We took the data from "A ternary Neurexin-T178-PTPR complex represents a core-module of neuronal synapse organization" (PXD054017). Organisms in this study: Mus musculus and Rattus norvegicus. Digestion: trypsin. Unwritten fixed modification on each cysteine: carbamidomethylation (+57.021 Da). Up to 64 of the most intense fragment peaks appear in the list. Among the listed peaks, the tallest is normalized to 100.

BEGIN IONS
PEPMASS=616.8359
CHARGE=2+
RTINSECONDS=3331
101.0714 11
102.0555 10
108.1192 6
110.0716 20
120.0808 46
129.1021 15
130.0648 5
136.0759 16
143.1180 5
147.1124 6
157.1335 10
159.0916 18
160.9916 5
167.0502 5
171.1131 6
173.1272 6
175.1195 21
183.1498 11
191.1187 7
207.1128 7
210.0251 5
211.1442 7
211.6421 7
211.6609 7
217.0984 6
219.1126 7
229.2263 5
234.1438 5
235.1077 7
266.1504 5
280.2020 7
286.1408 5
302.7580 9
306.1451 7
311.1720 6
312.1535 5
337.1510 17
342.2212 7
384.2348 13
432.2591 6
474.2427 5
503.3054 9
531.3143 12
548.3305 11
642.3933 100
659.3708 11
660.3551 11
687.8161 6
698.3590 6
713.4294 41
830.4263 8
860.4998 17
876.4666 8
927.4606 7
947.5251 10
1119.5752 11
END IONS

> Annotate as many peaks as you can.
immonium F 120.0808
a2 143.1180
b2 171.1131
y1 175.1195
int FA-CO 191.1187
int SF-CO 207.1128
int SF-H2O 217.0984
int FA 219.1126
int SF 235.1077
b3 286.1408
int SFA 306.1451
y6 642.3933
y7 713.4294
y8 860.4998
b10-H2O 927.4606
y9 947.5251
y11 1119.5752

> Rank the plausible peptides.
LGDSFAPGSLIR, confident

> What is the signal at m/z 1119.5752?
At m/z 1119.5752 the ion is y11, which denotes the last 11 residues (GDSFAPGSLIR), charge 1+.